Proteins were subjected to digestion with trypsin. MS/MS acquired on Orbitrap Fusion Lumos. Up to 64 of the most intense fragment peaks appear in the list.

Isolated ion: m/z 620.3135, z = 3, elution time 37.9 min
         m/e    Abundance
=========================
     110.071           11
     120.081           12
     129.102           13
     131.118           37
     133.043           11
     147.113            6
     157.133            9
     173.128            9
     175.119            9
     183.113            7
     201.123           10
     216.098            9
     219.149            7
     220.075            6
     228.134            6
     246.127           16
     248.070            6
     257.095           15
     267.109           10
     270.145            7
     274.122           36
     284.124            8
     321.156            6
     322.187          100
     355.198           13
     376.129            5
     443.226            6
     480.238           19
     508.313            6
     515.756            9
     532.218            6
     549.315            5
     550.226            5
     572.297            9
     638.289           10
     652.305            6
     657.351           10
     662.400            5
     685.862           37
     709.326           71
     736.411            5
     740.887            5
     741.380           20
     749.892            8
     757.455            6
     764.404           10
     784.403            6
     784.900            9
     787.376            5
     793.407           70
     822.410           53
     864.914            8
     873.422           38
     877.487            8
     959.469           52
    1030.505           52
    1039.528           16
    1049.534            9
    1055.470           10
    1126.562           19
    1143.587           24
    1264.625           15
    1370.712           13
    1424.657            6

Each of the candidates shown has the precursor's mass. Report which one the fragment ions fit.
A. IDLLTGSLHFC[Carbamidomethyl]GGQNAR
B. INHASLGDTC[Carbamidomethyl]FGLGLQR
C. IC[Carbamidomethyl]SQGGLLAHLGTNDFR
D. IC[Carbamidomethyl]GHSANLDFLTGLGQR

The peptide is IC[Carbamidomethyl]SQGGLLAHLGTNDFR (C). Matches (b and y ions) = 3 for A, 3 for B, 18 for C and 4 for D.

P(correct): 99%
Fragment ions: 110.071 [H immonium], 120.081 [F immonium], 133.043 [C(cam) immonium], 175.119 [y1], 216.098 [internal SQ], 220.075 [internal C[Carbamidomethyl]S-CO], 228.134 [internal GGL], 246.127 [a2], 248.070 [internal C[Carbamidomethyl]S], 274.122 [b2], 322.187 [y2], 376.129 [internal C[Carbamidomethyl]SQ], 480.238 [y8^2], 515.756 [y9^2], 572.297 [y10^2], 652.305 [y5], 657.351 [y12^2], 685.862 [y13^2], 709.326 [y6], 740.887 [y14-H2O^2], 741.380 [y14-NH3^2], 749.892 [y14^2], 784.403 [y15-H2O^2], 784.900 [y15-NH3^2], 793.407 [y15^2], 822.410 [y7], 864.914 [y16-NH3^2], 873.422 [y16^2], 959.469 [y8], 1030.505 [y9], 1126.562 [y10-NH3], 1143.587 [y10], 1370.712 [y13]